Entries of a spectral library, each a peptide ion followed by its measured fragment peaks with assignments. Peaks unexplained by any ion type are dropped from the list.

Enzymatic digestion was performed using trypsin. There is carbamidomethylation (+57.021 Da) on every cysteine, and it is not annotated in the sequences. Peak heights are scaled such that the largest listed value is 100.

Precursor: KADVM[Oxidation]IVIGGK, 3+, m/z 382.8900
- 104.053 = 19 (Imm-M)
- 129.102 = 59 (y1-H2O)
- 130.086 = 25 (y1-NH3)
- 147.113 = 38 (y1)
- 186.123 = 11 (y2-H2O)
- 204.134 = 31 (y2)
- 261.155 = 100 (y3)
- 272.135 = 8 (b5-H2O^2+)
- 374.239 = 66 (y4)
- 473.307 = 39 (y5)
- 533.273 = 11 (a5)
- 561.269 = 35 (b5)
- 586.392 = 12 (y6)
- 646.357 = 7 (a6)
- 674.351 = 23 (b6)
- 773.420 = 6 (b7)
P(correct): 0.99

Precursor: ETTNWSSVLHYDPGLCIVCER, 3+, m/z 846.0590
- 110.071 = 16 (Imm-H)
- 136.075 = 6 (Imm-Y)
- 155.081 = 5 (int. PG)
- 159.091 = 28 (Imm-W)
- 175.118 = 10 (y1)
- 203.102 = 12 (a2)
- 213.086 = 11 (b2-H2O)
- 216.097 = 15 (int. TN)
- 231.097 = 8 (b2)
- 251.150 = 6 (int. LH)
- 273.133 = 6 (int. NW-CO)
- 301.129 = 8 (int. NW)
- 314.134 = 9 (b3-H2O)
- 416.155 = 15 (int. HYD)
- 428.175 = 10 (b4-H2O)
- 464.191 = 12 (y3)
- 529.239 = 9 (int. LHYD)
- 552.269 = 24 (y9^2+)
- 563.259 = 24 (y4)
- 614.253 = 9 (b5-H2O)
- 676.342 = 18 (y5)
- 759.843 = 16 (y12^2+)
- 816.382 = 8 (y13^2+)
- 836.372 = 35 (y6)
- 909.432 = 8 (y15^2+)
- 909.937 = 10 (y15^2+ isotope)
- 949.460 = 8 (y7)
- 952.952 = 26 (y16^2+)
- 1006.480 = 10 (y8)
- 1045.990 = 15 (y17^2+)
- 1046.491 = 22 (y17^2+ isotope)
- 1103.015 = 7 (y18^2+)
- 1103.529 = 100 (y9)
- 1153.539 = 9 (y19^2+)
- 1218.559 = 21 (y10)
- 1381.620 = 21 (y11)
- 1518.679 = 9 (y12)
P(correct): 0.99